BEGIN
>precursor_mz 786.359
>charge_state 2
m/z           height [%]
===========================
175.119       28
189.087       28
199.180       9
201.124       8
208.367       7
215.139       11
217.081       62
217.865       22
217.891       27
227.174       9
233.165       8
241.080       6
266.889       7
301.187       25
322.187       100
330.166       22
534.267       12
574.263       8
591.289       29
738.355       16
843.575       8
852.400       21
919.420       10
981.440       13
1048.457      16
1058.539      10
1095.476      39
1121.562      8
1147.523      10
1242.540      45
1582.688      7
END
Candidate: SEIFNENFGPDFR
Confidence: high, 99%
Modified residues: none
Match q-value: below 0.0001
Taxon: Homo sapiens
Measured neutral mass: 1570.703 Da
Ions assigned: y1 = 175.119, y2 = 322.187, y4 = 534.267, y5 = 591.289, y6 = 738.355, y7 = 852.400, y9 = 1095.476, b2 = 217.081, b3 = 330.166, b8 = 981.440, y5-NH3 = 574.263, a2 = 189.087

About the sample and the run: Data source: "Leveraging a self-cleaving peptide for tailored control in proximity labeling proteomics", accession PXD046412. The material is from Homo sapiens. Sample conditions: material: cells; extract: streptavidin pull-down of biotinylated proteins. The sample was digested using trypsin. Instrument | Q Exactive HF. Multiply charged fragments may be listed at their singly charged m/z, since the data were charge-deconvoluted.